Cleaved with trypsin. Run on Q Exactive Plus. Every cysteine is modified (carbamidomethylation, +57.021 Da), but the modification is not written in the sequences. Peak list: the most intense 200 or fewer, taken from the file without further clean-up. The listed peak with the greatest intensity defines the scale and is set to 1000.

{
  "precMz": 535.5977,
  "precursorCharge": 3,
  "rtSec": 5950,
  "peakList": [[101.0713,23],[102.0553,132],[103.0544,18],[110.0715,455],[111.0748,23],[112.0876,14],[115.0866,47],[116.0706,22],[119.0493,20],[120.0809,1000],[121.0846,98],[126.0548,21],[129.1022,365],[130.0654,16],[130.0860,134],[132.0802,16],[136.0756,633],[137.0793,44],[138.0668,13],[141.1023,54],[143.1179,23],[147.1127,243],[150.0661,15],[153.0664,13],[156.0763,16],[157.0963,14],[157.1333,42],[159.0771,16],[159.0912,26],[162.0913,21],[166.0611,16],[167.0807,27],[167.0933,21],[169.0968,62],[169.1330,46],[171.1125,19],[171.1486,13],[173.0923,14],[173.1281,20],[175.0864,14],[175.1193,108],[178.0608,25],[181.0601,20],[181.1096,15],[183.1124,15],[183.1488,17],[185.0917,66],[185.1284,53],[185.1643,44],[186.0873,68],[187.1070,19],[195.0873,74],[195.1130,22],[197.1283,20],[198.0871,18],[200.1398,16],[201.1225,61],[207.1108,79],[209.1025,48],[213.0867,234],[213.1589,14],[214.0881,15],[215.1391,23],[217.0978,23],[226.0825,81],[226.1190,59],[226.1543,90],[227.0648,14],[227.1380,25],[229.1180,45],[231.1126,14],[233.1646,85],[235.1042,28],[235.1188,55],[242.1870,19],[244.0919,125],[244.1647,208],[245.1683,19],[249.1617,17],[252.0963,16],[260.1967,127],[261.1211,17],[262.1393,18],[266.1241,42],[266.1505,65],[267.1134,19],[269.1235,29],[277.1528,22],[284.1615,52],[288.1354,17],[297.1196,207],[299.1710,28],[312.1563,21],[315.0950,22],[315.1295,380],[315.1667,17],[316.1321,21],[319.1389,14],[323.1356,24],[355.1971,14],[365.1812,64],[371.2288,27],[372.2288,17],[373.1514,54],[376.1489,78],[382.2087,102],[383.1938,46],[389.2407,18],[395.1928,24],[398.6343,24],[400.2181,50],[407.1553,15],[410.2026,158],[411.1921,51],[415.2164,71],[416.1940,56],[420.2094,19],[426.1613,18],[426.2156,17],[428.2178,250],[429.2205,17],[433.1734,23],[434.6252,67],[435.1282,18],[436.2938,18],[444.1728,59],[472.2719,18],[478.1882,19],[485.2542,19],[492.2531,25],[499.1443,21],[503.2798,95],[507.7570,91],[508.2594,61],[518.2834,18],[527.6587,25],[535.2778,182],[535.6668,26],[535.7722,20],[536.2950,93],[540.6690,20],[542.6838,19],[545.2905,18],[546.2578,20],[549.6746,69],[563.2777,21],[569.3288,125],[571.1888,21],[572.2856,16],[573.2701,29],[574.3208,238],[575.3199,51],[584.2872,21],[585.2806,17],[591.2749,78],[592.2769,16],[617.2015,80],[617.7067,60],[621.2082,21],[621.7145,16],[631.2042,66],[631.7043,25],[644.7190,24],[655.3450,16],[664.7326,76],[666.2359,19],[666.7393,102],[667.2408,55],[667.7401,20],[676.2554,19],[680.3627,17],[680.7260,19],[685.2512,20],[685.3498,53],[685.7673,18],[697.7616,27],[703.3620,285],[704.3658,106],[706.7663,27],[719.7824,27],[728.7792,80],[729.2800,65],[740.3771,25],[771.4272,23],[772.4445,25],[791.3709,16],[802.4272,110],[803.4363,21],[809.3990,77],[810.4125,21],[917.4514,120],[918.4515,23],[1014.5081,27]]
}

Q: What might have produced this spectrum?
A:
- ENALYPDVEANELK | almost certain

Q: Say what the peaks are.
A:
ion	m/z
y(1)	147.1127
y(2)	260.1967
y(3)	389.2407
y(4)	503.2798
y(5)	574.3208
y(6)	703.3620
y(7)	802.4272
y(8)	917.4514
y(9)	1014.5081
y(9)++	507.7570
b(2)	244.0919
b(3)	315.1295
b(4)	428.2178
b(5)	591.2749
y(1)-H2O	129.1022
y(1)-NH3	130.0860
y(2)-H2O	242.1870
y(3)-H2O	371.2288
y(6)-H2O	685.3498
b(2)-H2O	226.0825
b(2)-NH3	227.0648
b(3)-H2O	297.1196
b(4)-H2O	410.2026
b(4)-NH3	411.1921
b(5)-H2O	573.2701
a(1)	102.0553
a(4)	400.2181
a(5)	563.2777
internal NAL	299.1710
internal PDV	312.1563
internal YPD	376.1489
internal EANE	444.1728
immonium Y	136.0756
immonium Y M+1	137.0793
b(3) M+1	316.1321
b(4) M+1	429.2205
y(9)++ M+1	508.2594
y(5) M+1	575.3199
b(5) M+1	592.2769
y(6) M+1	704.3658
y(7) M+1	803.4363
y(8) M+1	918.4515

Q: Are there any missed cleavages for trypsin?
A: Zero missed sites.

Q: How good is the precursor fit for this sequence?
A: The computed m/z is 535.5983; the error is therefore -1.1 ppm.

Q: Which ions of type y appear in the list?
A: y1, y2, y3, y4, y5, y6, y7, y8 and y9.

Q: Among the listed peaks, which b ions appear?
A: b2, b3, b4 and b5.